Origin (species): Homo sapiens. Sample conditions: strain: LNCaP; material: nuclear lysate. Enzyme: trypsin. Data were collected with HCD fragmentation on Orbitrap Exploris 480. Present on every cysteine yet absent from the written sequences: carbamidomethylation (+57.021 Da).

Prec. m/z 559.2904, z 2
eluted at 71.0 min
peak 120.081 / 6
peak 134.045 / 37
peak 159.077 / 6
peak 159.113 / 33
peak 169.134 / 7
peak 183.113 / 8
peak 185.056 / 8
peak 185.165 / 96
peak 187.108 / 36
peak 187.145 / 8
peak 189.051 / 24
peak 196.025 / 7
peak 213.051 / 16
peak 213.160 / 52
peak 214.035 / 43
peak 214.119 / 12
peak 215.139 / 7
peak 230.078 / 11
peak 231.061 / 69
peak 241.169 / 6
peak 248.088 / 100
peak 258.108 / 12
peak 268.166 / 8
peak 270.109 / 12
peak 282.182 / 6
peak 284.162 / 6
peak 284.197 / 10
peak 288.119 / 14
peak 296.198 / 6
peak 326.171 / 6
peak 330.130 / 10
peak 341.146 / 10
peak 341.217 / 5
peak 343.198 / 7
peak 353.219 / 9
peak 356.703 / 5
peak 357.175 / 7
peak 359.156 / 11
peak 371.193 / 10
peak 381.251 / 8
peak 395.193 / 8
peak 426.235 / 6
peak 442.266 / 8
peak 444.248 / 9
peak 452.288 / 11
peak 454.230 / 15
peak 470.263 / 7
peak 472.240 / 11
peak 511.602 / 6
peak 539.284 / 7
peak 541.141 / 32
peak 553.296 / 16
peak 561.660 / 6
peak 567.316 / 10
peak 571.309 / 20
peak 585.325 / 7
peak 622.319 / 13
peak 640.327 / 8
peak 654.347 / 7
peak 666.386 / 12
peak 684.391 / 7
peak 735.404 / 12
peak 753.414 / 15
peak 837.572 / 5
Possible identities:
1) VLAGETLSVND (almost certain)
Calculated monoisotopic mass: 1116.5663 Da
Mass error: -0.0 ppm
Intensity explained: 62%
Cleavages seen: 8 of 10
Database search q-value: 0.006
From protein: Interleukin enhancer-binding factor 3 (ILF3, Q12906)
Location: 183-193
Taxon: Homo sapiens
Cleavage: one end was not made by the enzyme
Order not shown by the fragments: V1-L2, S8-V9
Peak annotations:
- 248.09: y2
- 185.17: a2
- 231.06: y2-NH3
- 213.16: b2
- 134.05: y1
- 187.11: internal SV
- 159.11: internal SV-CO
- 571.31: b6
- 553.30: b6-H2O
- 753.41: b8-H2O
- 288.12: internal GET
- 258.11: internal AGE
- 270.11: internal GET-H2O
- 214.12: internal VN
- 666.39: b7-H2O
- 359.16: internal AGET
- 230.08: y2-H2O
- 284.20: b3
- 371.19: internal LAGE
- 330.13: y3-NH3
- 442.27: a5
- 187.15: internal TL-CO
- 470.26: b5
- 215.14: internal TL
- 684.39: b7
- 341.22: b4